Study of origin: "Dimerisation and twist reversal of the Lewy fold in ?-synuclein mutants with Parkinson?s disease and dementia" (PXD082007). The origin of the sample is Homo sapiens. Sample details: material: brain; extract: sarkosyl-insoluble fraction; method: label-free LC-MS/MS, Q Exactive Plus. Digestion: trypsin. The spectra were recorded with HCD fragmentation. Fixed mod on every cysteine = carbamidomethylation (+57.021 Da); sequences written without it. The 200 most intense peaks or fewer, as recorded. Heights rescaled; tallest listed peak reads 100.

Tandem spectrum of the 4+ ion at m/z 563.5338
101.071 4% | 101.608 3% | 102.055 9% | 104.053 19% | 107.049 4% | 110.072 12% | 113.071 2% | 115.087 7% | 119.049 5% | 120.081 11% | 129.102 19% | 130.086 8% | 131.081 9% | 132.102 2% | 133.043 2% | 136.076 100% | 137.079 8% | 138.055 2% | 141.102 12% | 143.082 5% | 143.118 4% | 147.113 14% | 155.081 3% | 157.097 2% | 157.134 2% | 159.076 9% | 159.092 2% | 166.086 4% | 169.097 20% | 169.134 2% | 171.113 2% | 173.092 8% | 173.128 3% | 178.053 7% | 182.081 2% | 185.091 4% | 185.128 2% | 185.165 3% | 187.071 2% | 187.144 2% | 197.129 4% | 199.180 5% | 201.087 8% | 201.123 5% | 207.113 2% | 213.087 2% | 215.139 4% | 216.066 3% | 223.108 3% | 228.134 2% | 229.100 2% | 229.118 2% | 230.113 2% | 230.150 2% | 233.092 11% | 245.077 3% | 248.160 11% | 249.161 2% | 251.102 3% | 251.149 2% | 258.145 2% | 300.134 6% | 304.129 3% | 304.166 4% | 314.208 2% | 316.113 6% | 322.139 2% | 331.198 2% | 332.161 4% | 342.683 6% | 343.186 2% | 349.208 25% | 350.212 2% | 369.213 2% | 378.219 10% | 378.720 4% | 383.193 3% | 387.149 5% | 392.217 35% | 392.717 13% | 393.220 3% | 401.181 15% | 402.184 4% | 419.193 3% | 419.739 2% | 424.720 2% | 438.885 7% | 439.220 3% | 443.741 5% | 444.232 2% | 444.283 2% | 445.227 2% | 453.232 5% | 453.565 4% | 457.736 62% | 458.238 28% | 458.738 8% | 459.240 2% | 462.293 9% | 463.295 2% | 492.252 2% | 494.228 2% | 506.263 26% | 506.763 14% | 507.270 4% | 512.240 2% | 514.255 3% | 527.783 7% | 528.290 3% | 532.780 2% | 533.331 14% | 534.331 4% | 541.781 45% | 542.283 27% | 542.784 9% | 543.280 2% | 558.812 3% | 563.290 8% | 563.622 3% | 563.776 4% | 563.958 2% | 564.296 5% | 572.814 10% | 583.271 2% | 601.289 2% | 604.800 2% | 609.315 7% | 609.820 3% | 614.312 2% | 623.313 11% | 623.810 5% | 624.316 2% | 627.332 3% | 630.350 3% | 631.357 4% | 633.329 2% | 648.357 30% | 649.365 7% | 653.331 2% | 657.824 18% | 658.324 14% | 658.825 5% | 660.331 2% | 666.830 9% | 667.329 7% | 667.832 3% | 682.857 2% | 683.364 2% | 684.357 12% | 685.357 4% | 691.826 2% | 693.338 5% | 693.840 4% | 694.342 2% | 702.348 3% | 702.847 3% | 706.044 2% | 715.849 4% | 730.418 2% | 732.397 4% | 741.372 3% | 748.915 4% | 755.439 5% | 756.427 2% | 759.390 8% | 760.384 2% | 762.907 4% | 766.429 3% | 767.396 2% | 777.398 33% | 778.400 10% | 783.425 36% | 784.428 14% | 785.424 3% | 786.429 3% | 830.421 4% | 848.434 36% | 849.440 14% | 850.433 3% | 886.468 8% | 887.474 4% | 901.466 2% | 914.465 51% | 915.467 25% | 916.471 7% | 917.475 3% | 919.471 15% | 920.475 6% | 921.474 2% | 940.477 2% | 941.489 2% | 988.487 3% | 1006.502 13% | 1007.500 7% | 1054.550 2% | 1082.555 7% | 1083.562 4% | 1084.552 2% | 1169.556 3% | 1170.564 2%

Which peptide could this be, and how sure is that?
  HRGYLGVMPAYSAAEDALTTK | 99%

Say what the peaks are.
immonium E (102.06) | immonium M (104.05) | immonium H (110.07) | int(AA-28) (115.09) | y1-18 (129.10) | y1-17 (130.09) | int(SA-28) (131.08) | immonium Y (136.08) | immonium Y+i (137.08) | int(PA-28) (141.10) | int(AA) (143.08) | int(LG-28) (143.12) | y1 (147.11) | int(GV) (157.10) | int(AL-28) (157.13) | int(SA) (159.08) | int(PA) (169.10) | int(LG) (171.11) | int(AE-28) (173.09) | int(AL) (185.13) | int(DA) (187.07) | int(LT-28) (187.14) | int(LT-18) (197.13) | int(AE) (201.09) | int(LT) (215.14) | int(YS-28) (223.11) | int(MP) (229.10) | int(SAA) (230.11) | y2-18 (230.15) | int(YS-18) (233.09) | int(ED) (245.08) | y2 (248.16) | y2+i (249.16) | int(YS) (251.10) | int(AYS-18) (304.13) | int(AED) (316.11) | int(AYS) (322.14) | y3-18 (331.20) | int(PAY) (332.16) | b6^2 (342.68) | b6^2+i (343.19) | y3 (349.21) | y3+i (350.21) | int(AAED) (387.15) | b7^2 (392.22) | b7^2+i (392.72) | b7^2+2i (393.22) | int(PAYS) (419.19) | y8^2 (424.72) | y4-18 (444.28) | b8^2 (457.74) | b8^2+i (458.24) | b8^2+2i (458.74) | b8^2+3i (459.24) | y4 (462.29) | y4+i (463.30) | b9^2 (506.26) | b9^2+i (506.76) | b9^2+2i (507.27) | b4 (514.26) | b10-18^2 (532.78) | y5 (533.33) | y5+i (534.33) | b10^2 (541.78) | b10^2+i (542.28) | b10^2+2i (542.78) | b10^2+3i (543.28) | b11-18^2 (614.31) | b11^2 (623.31) | b11^2+i (623.81) | b11^2+2i (624.32) | b5 (627.33) | y6-18 (630.35) | y6 (648.36) | y6+i (649.37) | b12-18^2 (657.82) | b12-18^2+i (658.32) | b12-18^2+2i (658.83) | y13-18^2 (660.33) | b12^2 (666.83) | b12^2+i (667.33) | b12^2+2i (667.83) | b6 (684.36) | b6+i (685.36) | b13-18^2 (693.34) | b13-18^2+i (693.84) | b13-18^2+2i (694.34) | b13^2 (702.35) | b13^2+i (702.85) | y7-18 (759.39) | y7 (777.40) | y7+i (778.40) | b7 (783.43) | b7+i (784.43) | b7+2i (785.42) | y8-18 (830.42) | y8 (848.43) | y8+i (849.44) | a8 (886.47) | a8+i (887.47) | y9-18 (901.47) | b8 (914.47) | b8+i (915.47) | b8+2i (916.47) | b8+3i (917.48) | y9 (919.47) | y9+i (920.48) | y9+2i (921.47) | y10-18 (988.49) | y10 (1006.50) | y10+i (1007.50) | b10 (1082.56) | b10+i (1083.56)

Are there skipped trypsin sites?
1, C-terminal to R2.

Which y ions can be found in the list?
y1, y2, y3, y4, y5, y6, y7, y8, y9 and y10.

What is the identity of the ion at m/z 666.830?
m/z 666.830 represents b12^2, namely the first 12 residues (HRGYLGVMPAYS), charge 2+.

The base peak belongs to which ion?
m/z 136.076 is identified as immonium Y, representing the immonium ion of tyrosine.